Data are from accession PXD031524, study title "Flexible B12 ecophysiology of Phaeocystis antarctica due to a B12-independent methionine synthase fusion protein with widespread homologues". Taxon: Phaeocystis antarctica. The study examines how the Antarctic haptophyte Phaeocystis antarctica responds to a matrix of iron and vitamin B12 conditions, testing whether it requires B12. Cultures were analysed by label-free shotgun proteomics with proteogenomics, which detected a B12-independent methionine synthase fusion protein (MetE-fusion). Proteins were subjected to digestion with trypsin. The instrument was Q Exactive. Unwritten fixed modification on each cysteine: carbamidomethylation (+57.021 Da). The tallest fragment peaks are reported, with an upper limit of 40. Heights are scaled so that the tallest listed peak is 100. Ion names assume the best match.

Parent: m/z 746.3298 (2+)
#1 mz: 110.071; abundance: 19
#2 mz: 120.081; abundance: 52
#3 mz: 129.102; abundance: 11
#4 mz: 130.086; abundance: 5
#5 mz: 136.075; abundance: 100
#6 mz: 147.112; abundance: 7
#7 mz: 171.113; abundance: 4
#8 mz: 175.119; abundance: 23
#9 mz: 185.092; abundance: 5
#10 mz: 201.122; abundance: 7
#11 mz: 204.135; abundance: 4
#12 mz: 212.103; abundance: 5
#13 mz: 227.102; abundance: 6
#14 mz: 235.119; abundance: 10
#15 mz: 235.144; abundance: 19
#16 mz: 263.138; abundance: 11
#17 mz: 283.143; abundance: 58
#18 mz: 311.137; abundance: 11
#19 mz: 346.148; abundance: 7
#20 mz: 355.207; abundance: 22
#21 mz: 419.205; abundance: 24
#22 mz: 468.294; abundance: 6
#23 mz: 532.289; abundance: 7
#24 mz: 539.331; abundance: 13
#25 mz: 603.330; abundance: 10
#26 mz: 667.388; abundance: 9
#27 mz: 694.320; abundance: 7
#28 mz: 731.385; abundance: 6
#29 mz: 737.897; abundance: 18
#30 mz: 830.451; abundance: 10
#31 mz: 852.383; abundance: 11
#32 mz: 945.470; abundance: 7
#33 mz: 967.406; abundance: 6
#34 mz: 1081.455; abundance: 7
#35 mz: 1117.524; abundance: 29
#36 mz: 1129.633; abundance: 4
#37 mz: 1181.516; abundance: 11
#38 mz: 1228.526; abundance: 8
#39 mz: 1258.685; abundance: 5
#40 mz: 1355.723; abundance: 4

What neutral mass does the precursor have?
In daltons, 1490.645, from (m/z − 1.00728) × 2.

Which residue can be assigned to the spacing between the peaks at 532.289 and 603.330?
Difference 71.041, in line with alanine (A) (residue mass 71.037).

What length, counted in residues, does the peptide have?
A total of 12 residues.

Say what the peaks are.
175.12: y1 +R | 419.21: y3 +PM[+15.9949] | 532.29: y4 +L | 603.33: y5 +A | 731.39: y6 +Q | 1181.52: y10 | 311.14: b2 +YF | 355.21: y3-64 | 468.29: y4-64 | 539.33: y5-64 | 667.39: y6-64 | 830.45: y7-64 | 945.47: y8-64 | 1117.52: y10-64 | 283.14: a2 | 120.08: imm F | 136.08: imm Y

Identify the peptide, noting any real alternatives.
1) YFGDDYQALPM[+15.9949]R: 0.99
Probable second peptide in the scan: VYFNDGTGAFEDR (2+), giving 263.14: b2 | 852.38: y8 | 967.41: y9 | 1081.46: y10 | 1228.53: y11